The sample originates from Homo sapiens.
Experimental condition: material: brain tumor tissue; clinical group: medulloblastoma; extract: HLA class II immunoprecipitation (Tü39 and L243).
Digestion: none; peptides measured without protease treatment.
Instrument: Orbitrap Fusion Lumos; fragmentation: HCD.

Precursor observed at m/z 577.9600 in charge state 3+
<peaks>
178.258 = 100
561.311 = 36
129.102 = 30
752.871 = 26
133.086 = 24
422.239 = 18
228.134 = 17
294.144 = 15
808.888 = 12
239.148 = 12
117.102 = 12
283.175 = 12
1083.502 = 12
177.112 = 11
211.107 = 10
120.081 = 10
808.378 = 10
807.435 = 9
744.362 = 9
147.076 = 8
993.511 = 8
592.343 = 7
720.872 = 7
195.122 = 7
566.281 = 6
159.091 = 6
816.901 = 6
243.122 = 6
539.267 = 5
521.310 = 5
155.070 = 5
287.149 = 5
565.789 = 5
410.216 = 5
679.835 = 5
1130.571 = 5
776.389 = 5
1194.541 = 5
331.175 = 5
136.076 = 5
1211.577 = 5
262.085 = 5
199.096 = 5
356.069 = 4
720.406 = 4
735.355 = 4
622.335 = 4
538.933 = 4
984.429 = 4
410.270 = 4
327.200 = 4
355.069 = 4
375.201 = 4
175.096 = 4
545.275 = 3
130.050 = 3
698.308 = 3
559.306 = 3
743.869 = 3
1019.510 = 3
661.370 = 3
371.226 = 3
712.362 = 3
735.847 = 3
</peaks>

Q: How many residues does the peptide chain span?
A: Residue count: 14.

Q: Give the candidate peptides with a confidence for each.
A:
#1 VQNM[Oxidation]LHWSQAVKFQ | 0.99

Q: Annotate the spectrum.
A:
| m/z | ion |
|---|---|
| 120.081 | imm. F |
| 130.050 | y1-17 |
| 147.076 | y1 |
| 159.091 | imm. W |
| 211.107 | b2-17 |
| 228.134 | b2 |
| 294.144 | y2 |
| 422.239 | y3 |
| 521.310 | y4 |
| 565.789 | y9^2 |
| 592.343 | y5 |
| 622.335 | y10^2 |
| 720.406 | y6 |
| 720.872 | y12-64^2 |
| 743.869 | y12-18^2 |
| 744.362 | y12-17^2 |
| 752.871 | y12^2 |
| 807.435 | y7 |
| 816.901 | y13^2 |
| 993.511 | y8 |
| 1130.571 | y9 |
| 1194.541 | b10-17 |

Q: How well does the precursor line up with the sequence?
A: The m/z calculates to 577.9594, so the error is +1.1 ppm.

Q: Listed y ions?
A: y1, y2, y3, y4, y5, y6, y7, y8, y9, y10, y12 and y13.